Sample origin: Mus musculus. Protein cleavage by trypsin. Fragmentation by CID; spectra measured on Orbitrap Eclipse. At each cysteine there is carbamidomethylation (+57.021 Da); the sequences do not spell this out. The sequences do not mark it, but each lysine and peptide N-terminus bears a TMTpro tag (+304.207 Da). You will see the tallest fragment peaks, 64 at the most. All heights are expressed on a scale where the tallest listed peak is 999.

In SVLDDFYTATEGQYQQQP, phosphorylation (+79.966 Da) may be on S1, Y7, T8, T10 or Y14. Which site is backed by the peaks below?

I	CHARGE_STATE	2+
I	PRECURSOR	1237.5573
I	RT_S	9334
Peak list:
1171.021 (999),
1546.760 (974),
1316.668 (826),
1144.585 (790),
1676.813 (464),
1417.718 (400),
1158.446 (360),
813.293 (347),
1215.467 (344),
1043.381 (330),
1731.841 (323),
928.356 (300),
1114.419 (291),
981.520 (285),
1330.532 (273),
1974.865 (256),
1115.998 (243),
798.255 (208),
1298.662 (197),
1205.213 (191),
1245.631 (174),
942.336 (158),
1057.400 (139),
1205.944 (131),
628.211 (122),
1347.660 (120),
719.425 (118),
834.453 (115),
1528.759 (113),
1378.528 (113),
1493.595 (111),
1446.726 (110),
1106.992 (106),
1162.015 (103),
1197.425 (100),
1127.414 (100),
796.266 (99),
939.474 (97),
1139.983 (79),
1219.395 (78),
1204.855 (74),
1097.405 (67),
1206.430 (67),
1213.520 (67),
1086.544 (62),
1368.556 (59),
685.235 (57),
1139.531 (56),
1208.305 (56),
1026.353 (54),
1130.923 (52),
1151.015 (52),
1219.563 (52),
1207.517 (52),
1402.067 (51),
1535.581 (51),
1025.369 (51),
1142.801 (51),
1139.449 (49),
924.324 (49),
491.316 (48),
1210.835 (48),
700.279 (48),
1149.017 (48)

The modification must be on Y14, not on T10, to fit b10 at 1417.718, b11 at 1546.760 and b13 at 1731.841. The assignment to Y14 agrees with b9 at 1316.668, b10 at 1417.718 and b11 at 1546.760, while the assignment to T8 does not. Compatible with b7 at 1144.585, b9 at 1316.668 and b11 at 1546.760: Y14. Not compatible: Y7. Answer: Y14 (SVLDDFYTATEGQY(+79.97)QQQP).

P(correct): 0.99
Assignments: {"1546.76": "b11", "1316.67": "b9", "1144.59": "b7", "1417.72": "b10", "1158.45": "y9", "1731.84": "b13", "928.36": "y7", "981.52": "b6", "1330.53": "y11", "1974.87": "b14", "1298.66": "b9-H2O", "1245.63": "b8", "1057.40": "y8", "628.21": "internal QY(+79.97)QQ", "719.43": "b4", "834.45": "b5", "1528.76": "b11-H2O", "1493.60": "y12", "491.32": "b2"}